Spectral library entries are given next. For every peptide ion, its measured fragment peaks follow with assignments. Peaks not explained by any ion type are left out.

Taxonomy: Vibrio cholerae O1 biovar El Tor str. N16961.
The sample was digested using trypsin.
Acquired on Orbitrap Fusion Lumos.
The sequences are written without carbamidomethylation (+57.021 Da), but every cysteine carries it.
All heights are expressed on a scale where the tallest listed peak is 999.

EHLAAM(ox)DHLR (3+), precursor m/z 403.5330
(110.072,528) <Imm-H>|(115.087,131) <internal-AA-CO>|(143.082,100) <internal-AA>|
(157.134,230) <internal-LA-CO>|(175.119,329) <y1>|(185.129,216) <internal-LA>|
(213.135,201) <y3²⁺>|(223.155,95) <internal-HL-CO>|(239.114,73) <a2>|
(249.098,999) <b2-H2O>|(251.150,101) <internal-HL>|(256.166,60) <internal-LAA>|
(267.109,413) <b2>|(270.649,102) <y4²⁺>|(288.203,355) <y2>|
(312.167,143) <y5-CH4SO²⁺>|(344.164,140) <y5²⁺>|(347.686,293) <y6-CH4SO²⁺>|
(360.519,140) <y9³⁺>|(362.183,211) <b3-H2O>|(379.685,178) <y6²⁺>|
(380.190,181) <b3>|(383.204,280) <y7-CH4SO²⁺>|(397.530,65) <parent-H2O³⁺>|
(415.203,254) <y7²⁺>|(425.262,425) <y3>|(433.221,155) <b4-H2O>|
(471.744,73) <y8²⁺>|(504.257,71) <b5-H2O>|(540.290,326) <y4>|
(623.326,316) <y5-CH4SO>|(687.321,131) <y5>|(694.364,278) <y6-CH4SO>|
(758.363,168) <y6>|(765.396,150) <y7-CH4SO>|(829.396,125) <y7>
Confidence: firm, 99%